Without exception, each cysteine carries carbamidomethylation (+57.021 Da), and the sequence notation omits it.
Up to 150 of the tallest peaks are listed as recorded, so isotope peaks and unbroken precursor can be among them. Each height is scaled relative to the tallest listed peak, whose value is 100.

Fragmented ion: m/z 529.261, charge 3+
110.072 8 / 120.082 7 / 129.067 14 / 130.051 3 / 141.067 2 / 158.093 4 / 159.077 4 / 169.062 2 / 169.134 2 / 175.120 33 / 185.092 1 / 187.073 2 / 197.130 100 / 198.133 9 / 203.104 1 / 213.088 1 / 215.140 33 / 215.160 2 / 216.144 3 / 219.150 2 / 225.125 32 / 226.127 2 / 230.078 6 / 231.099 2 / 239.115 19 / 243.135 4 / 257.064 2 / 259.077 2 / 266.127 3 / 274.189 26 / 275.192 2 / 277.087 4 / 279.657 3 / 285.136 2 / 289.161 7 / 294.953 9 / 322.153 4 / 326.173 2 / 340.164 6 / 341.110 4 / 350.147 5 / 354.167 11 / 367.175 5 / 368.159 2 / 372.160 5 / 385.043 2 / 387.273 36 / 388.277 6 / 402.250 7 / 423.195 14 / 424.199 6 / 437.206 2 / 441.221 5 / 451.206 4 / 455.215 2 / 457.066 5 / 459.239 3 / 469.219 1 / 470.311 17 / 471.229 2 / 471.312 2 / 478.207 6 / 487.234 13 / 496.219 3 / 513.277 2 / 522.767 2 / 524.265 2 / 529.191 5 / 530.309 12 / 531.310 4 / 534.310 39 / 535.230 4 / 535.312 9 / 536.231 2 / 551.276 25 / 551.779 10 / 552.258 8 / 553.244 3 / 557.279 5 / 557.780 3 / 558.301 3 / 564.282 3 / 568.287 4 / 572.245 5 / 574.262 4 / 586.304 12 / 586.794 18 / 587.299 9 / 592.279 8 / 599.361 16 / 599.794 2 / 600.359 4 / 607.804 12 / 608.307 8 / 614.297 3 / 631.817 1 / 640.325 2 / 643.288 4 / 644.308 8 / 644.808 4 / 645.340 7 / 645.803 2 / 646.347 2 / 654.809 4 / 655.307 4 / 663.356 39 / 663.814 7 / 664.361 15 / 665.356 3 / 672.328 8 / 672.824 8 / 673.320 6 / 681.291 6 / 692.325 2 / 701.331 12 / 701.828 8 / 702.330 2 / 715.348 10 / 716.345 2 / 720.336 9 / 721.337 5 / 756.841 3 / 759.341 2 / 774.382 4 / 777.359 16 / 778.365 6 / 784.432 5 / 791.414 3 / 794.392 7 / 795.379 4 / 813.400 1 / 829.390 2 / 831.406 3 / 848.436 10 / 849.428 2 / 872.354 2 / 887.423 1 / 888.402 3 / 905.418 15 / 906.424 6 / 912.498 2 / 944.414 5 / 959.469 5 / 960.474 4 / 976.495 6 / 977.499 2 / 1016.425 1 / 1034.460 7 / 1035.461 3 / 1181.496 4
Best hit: EIETHQGQEM[+15.9949]LVR
Est. probability: 0.99
Modifications: oxidation on M10; Monoisotopic mass: 1584.7566 Da; Protein match: Serine protease FAM111A (FAM111A, Q96PZ2); Organism: Homo sapiens; Neutral mass: 1584.761 Da; Stretches of unproven order: E1-I2
Labelled peaks: 110.072 immonium H, 158.093 y1-NH3, 175.120 y1, 203.104 internal ET-CO, 213.088 internal ET-H2O, 215.140 a2, 216.144 a2 isotope, 225.125 b2-H2O, 226.127 b2-H2O isotope, 231.099 internal ET, 239.115 internal TH, 243.135 b2, 259.077 internal EM[+15.9949]-H2O, 266.127 internal HQ, 274.189 y2, 275.192 y2 isotope, 277.087 internal EM[+15.9949], 350.147 internal ETH-H2O, 354.167 b3-H2O, 367.175 internal THQ, 368.159 internal ETH, 387.273 y3, 388.277 y3 isotope, 424.199 internal THQG, 451.206 internal HQGQ, 455.215 b4-H2O, 470.311 y4-CH4SO, 471.312 y4-CH4SO isotope, 496.219 internal ETHQ, 534.310 y4, 535.312 y4 isotope, 557.279 y9++, 557.780 y9++ isotope, 592.279 b5-H2O, 607.804 y10++, 608.307 y10++ isotope, 640.325 y11-CH4SO++, 645.340 y5-H2O, 646.347 y5-H2O isotope, 663.356 y5, 663.814 y11-NH3++, 664.361 y5 isotope, 672.328 y11++, 672.824 y11++ isotope, 720.336 b6-H2O, 721.337 b6-H2O isotope, 774.382 y6-NH3, 777.359 b7-H2O, 778.365 b7-H2O isotope, 784.432 y7-CH4SO, 791.414 y6, 831.406 y7-NH3, 848.436 y7, 905.418 b8-H2O, 906.424 b8-H2O isotope, 912.498 y8-CH4SO, 959.469 y8-NH3, 960.474 y8-NH3 isotope, 976.495 y8, 977.499 y8 isotope, 1034.460 b9-H2O, 1035.461 b9-H2O isotope, 1181.496 b10-H2O

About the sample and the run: Species sampled: Homo sapiens. Proteins were cut into peptides with trypsin. How were the ions fragmented? By HCD.